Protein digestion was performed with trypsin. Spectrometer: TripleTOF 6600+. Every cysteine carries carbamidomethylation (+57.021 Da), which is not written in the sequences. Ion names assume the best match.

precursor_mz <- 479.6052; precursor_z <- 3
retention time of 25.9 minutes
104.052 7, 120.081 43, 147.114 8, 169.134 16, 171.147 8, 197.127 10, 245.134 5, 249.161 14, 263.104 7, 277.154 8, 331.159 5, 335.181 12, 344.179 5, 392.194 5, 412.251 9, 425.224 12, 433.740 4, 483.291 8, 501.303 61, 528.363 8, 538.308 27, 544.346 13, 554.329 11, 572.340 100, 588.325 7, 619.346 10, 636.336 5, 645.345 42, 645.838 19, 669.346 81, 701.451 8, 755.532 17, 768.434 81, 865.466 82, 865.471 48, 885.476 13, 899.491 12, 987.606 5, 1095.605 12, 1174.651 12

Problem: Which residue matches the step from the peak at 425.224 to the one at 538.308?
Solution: They sit 113.084 apart, and that matches leucine or isoleucine (L/I) (residue mass 113.084).

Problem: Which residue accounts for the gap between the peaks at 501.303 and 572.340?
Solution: Peak-to-peak difference 71.037; matches alanine (A), residue mass 71.037.

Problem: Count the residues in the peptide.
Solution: Residue count: 13.

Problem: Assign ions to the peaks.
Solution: 104.052 (M immonium), 120.081 (F immonium), 147.114 (y1), 169.134 (PV-CO internal), 197.127 (PV internal), 245.134 (ML internal), 331.159 (TSAA internal), 335.181 (y5++), 412.251 (b4-H2O), 425.224 (y3), 483.291 (b5-H2O), 501.303 (b5), 538.308 (y4), 544.346 (a6), 554.329 (b6-H2O), 572.340 (b6), 588.325 (PVMLF internal), 669.346 (y5), 865.466 (y7), 899.491 (b9)

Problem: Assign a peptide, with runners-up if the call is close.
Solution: KLTSAAPVMLFMK (confident, 99%)

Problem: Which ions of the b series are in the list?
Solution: b5, b6 and b9.

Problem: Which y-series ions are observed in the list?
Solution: y1, y3, y4, y5 and y7.

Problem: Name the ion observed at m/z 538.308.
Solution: Assignment for m/z 538.308: y4, i.e. the last 4 residues (LFMK), charge 1+.